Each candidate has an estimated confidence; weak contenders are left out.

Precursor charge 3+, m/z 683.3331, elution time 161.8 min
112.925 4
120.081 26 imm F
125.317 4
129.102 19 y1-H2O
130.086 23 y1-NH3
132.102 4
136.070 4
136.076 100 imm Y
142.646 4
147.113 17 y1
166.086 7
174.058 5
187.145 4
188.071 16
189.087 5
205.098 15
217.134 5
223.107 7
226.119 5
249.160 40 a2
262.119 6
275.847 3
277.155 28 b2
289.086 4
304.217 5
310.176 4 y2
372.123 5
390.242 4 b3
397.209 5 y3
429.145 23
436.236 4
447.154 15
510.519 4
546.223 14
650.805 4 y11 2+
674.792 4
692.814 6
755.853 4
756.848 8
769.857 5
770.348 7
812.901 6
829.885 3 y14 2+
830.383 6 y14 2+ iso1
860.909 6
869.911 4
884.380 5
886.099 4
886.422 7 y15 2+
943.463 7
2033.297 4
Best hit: YLIFPNPVC(cam)LEPGISYK and a calcium ion in place of two protons (+37.947 Da), position not fixed by the fragments (0.40)

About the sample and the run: Taxonomy: Homo sapiens. Sample conditions: material: brain microvessels; extract: tryptic peptides (FASP). Proteins were cut into peptides with trypsin. Note that the data were acquired on Q Exactive HF with HCD fragmentation.